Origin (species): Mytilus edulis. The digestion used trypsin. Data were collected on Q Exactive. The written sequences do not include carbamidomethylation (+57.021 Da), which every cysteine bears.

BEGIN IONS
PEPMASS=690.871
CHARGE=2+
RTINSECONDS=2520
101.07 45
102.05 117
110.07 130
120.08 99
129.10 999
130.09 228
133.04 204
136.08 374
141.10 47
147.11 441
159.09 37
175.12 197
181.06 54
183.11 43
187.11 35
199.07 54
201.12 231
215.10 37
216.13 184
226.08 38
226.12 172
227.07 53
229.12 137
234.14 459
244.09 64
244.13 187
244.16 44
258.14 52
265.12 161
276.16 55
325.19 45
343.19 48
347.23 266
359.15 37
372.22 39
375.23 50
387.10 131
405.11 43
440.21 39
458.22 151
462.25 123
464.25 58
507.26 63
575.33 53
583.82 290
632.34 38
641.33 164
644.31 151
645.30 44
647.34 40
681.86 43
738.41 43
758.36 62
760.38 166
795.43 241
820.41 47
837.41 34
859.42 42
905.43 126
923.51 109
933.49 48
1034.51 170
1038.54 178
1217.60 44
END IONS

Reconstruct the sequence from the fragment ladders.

Precursor m/z 690.871 at 2+ works out to 1379.727 Da neutral mass.

The y series goes from the C-terminus, and its starting value is water plus a proton (19.018):
y1 147.11: +128.09 = K
y2 234.14: +87.03 = S
y3 347.23: +113.09 = L/I
y4 462.25: +115.02 = D
y5 575.33: +113.08 = L/I
y6 738.41: +163.08 = Y
y7 795.43: +57.02 = G
y8 923.51: +128.08 = K
y9 1038.54: +115.03 = D
Intact peptide (MH+) less the final y ion: 342.19 = perhaps R + W (order unknown)

The b series goes from the N-terminus, and its starting value is a proton (1.007):
b2 215.10: +214.09 = perhaps D + V (order unknown)
b3 343.19: +128.09 = K
b4 458.22: +115.03 = D
b 1034.51: +576.29 = a gap (residues unknown)
How far from the last b ion to MH+ minus water? 328.21 = a gap (residues unknown)

Sequence with mass gaps: [214.09]KDKGYLDLSK. Each L may be isoleucine.

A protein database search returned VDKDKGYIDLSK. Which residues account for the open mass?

- VD: calculated 214.095, observed 214.09
Peptide mass: 1379.730 Da (calculated).

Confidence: 0.99
Peak annotations:
y1-H2O 129.10
y1-NH3 130.09
Imm-Y 136.08
y1 147.11
LS-H2O internal 183.11
a2 187.11
LS internal 201.12
b2 215.10
y2-H2O 216.13
ID internal 229.12
y2 234.14
DK internal 244.13
b3-H2O 325.19
b3 343.19
y3 347.23
DKD internal 359.15
KDK internal 372.22
b4-H2O 440.21
b4 458.22
y4 462.25
y5 575.33
y10++ 583.82
y11-H2O++ 632.34
y11++ 641.33
precursor-H2O++ 681.86
y6 738.41
y7 795.43
y8 923.51
b9 1034.51
y9 1038.54
b11-NH3 1217.60